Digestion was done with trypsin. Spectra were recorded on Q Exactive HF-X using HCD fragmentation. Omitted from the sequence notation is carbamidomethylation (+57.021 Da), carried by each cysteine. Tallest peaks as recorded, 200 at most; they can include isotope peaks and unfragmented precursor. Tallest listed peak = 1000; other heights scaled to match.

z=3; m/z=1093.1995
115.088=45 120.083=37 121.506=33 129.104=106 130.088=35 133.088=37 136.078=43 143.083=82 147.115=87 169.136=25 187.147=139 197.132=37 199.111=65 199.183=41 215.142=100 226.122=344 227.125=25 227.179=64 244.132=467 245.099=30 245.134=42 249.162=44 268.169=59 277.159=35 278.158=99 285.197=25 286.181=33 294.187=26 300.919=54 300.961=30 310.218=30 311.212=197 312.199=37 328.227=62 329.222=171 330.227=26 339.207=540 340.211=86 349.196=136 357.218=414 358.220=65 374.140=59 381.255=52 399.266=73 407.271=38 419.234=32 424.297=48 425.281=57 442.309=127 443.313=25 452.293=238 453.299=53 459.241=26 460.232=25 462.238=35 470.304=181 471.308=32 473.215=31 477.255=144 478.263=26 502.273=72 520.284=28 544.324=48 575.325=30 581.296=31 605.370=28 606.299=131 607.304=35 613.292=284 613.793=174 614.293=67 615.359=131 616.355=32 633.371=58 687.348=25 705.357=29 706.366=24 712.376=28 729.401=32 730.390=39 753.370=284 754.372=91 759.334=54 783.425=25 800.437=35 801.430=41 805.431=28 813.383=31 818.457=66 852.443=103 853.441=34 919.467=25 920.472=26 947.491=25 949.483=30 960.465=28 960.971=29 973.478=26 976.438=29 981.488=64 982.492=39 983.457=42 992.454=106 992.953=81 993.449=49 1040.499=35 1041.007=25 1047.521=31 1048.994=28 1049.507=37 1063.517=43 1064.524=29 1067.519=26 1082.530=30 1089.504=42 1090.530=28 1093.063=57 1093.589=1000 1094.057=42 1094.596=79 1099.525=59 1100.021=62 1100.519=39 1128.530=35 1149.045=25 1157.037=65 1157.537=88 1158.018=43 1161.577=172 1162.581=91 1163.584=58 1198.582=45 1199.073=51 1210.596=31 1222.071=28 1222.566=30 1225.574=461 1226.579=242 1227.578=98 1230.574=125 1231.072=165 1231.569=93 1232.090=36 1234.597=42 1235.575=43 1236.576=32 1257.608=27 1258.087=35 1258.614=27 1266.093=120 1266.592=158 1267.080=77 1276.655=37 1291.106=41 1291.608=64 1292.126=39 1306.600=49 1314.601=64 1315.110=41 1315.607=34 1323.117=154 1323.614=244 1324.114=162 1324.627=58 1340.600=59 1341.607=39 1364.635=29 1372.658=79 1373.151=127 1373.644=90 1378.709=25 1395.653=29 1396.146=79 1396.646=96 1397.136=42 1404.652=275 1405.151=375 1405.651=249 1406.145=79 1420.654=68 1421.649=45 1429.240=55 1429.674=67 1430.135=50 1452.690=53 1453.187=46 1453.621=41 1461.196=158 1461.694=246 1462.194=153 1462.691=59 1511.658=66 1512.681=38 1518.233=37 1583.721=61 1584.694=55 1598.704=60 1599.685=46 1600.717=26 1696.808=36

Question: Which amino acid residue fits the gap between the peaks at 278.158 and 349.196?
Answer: The spacing of 71.038 matches alanine (A), whose residue mass is 71.037.

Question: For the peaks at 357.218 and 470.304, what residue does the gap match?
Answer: The interval measures 113.086 and matches leucine or isoleucine (L/I), residue mass 113.084.

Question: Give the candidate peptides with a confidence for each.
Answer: AATILYNAFDTIKEQSGNDPM[+15.9949]EVFEQAMK, 99%

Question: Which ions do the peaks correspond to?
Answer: b_4-H2O+ at 339.207 | b_3+ at 244.132 | y_10+ at 1225.574 | b_4+ at 357.218 | y_24++ isotope at 1405.151 | b_3-H2O+ at 226.122 | y_6+ at 753.370 | y_10++ at 613.292 | y_24++ at 1404.652 | y_24++ 2nd isotope at 1405.651 | y_25++ isotope at 1461.694 | y_23++ isotope at 1323.614 | y_10+ isotope at 1226.579 | b_5-H2O+ at 452.293 | b_5+ at 470.304 | y_10++ isotope at 613.793 | y_10-CH4SO+ at 1161.577 | a_4+ at 329.222 | y_21++ isotope at 1231.072 | y_23++ 2nd isotope at 1324.114 | y_22++ isotope at 1266.592 | y_25++ at 1461.196 | y_23++ at 1323.117 | y_25++ 2nd isotope at 1462.194 | y_4+ at 477.255 | internal TI-CO at 187.147 | y_3+ at 349.196 | y_5+ at 606.299 | b_6-H2O+ at 615.359 | a_5+ at 442.309 | y_21++ at 1230.574 | y_22++ at 1266.093 | y_1-H2O+ at 129.104 | y_17++ at 992.454 | y_7+ at 852.443 | internal TI at 215.142 | y_2+ at 278.158 | y_10+ 2nd isotope at 1227.578 | y_24-NH3++ isotope at 1396.646 | y_21++ 2nd isotope at 1231.569 | y_10-CH4SO+ isotope at 1162.581 | y_6+ isotope at 754.372 | y_20++ isotope at 1157.537 | y_1+ at 147.115 | b_4-H2O+ isotope at 340.211 | b_2+ at 143.083 | y_17++ isotope at 992.953 | y_24-NH3++ at 1396.146 | y_24++ 3rd isotope at 1406.145 | internal ATIL at 399.266 | y_10++ 2nd isotope at 614.293 | b_8+ at 818.457 | y_13+ at 1511.658 | b_4+ isotope at 358.220 | y_20++ at 1157.037 | y_8+ at 981.488 | internal IL at 227.179 | y_23-NH3++ at 1314.601 | internal TIL at 328.227 | y_19++ isotope at 1100.021 | y_14+ at 1598.704 | y_19++ at 1099.525 | y_11+ at 1340.600 | internal ATI-H2O at 268.169 | y_25++ 3rd isotope at 1462.691 | y_10-CH4SO+ 2nd isotope at 1163.584 | b_6+ at 633.371 | b_5-H2O+ isotope at 453.299 | y_25-NH3++ at 1452.690 | y_17++ 2nd isotope at 993.449 | y_25-NH3++ isotope at 1453.187 | a_2+ at 115.088 | y_21-CH4SO++ at 1198.582 | internal LY-CO at 249.162 | b_10-NH3+ at 1063.517 | Y immonium at 136.078 | y_17-H2O++ at 983.457 | y_24-NH3++ 2nd isotope at 1397.136 | b_3+ isotope at 245.134 | b_8-NH3+ at 801.430 | y_23-NH3++ isotope at 1315.110 | internal IL-CO at 199.183 | y_8+ isotope at 982.492 | y_11+ isotope at 1341.607 | b_7-NH3+ at 730.390 | y_19++ 2nd isotope at 1100.519 | F immonium at 120.083 | internal TI-H2O at 197.132 | internal LYNA at 462.238 | y_5+ isotope at 607.304 | y_9+ at 1128.530 | y_1-NH3+ at 130.088 | b_8-H2O+ at 800.437 | internal LY at 277.159 | y_23-NH3++ 2nd isotope at 1315.607 | y_7+ isotope at 853.441 | internal ATI at 286.181 | b_7-H2O+ at 729.401 | b_5+ isotope at 471.308 | internal PM[+15.9949]EV at 473.215 | y_10-CH4SO++ at 581.296 | y_21-NH3++ isotope at 1222.566 | internal PM[+15.9949] at 245.099 | internal TIL-H2O at 310.218 | y_9-CH4SO+ at 1064.524 | y_24-H2O++ at 1395.653 | y_21-NH3++ at 1222.071 | y_19-H2O++ at 1090.530 | a_6+ at 605.370 | y_18++ at 1048.994 | y_4+ isotope at 478.263 | y_19-CH4SO++ at 1067.519 | a_4+ isotope at 330.227 | b_3-H2O+ isotope at 227.125 | a_5+ isotope at 443.313 | y_4-NH3+ at 460.232

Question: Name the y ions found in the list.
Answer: y1, y2, y3, y4, y5, y6, y7, y8, y9, y10, y11, y13, y14, y17, y18, y19, y20, y21, y22, y23, y24 and y25.

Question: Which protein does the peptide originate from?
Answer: Small ribosomal subunit protein uS7 (rpsG, A0AAW9K409, Carnobacterium maltaromaticum), residues 39 to 67.

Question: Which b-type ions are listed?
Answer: b2, b3, b4, b5, b6 and b8.